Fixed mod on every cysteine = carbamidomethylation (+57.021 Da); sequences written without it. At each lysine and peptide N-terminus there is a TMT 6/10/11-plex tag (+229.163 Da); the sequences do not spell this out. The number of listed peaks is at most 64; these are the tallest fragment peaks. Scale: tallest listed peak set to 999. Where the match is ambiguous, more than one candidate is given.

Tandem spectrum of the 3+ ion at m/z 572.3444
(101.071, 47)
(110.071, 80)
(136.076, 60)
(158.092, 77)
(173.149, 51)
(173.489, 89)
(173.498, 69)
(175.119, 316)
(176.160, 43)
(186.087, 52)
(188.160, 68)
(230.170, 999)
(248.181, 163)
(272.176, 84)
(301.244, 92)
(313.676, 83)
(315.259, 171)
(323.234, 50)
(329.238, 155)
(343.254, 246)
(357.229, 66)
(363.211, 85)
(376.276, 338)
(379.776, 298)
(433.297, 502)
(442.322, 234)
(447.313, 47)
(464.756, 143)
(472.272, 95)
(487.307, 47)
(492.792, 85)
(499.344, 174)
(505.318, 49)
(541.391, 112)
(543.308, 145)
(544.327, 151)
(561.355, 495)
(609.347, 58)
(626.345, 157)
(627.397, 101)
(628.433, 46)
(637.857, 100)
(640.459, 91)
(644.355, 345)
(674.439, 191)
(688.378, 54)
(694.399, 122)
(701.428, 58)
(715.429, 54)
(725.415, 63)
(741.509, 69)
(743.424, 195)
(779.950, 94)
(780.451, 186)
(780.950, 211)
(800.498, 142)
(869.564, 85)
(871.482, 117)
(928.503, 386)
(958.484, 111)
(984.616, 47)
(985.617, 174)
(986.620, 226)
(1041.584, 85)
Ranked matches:
1. QNATVQGLIQGK (prob. 0.99)
Modifications: only the fixed ones
Formula: C69[13C]8H133N19[15N]2O22
Calculated mass: 1714.0143 Da
Error: -1.7 ppm
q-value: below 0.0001
Measured neutral mass: 1714.011 Da
Ion assignments: 230.170 cleaved tag | 433.297 y2 | 561.355 y3 | 928.503 b7 | 644.355 b4 | 376.276 y1 | 743.424 b5 | 674.439 y4 | 626.345 b4-H2O | 544.327 y3-NH3 | 543.308 b3 | 871.482 b6 | 472.272 b2 | 1041.584 b8 | 725.415 b5-H2O | 715.429 a5 | 101.071 imm. Q

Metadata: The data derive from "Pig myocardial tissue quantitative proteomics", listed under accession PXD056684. Organism(s): Sus scrofa domesticus. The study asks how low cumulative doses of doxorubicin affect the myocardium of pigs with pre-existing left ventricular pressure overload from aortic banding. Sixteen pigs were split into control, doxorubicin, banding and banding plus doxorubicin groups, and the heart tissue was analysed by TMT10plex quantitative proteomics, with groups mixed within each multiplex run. Experimental condition: strain: Large White; material: myocardial tissue. The protein sample was treated with trypsin for digestion. The mass spectrometer used was Orbitrap Fusion, with HCD as the fragmentation method.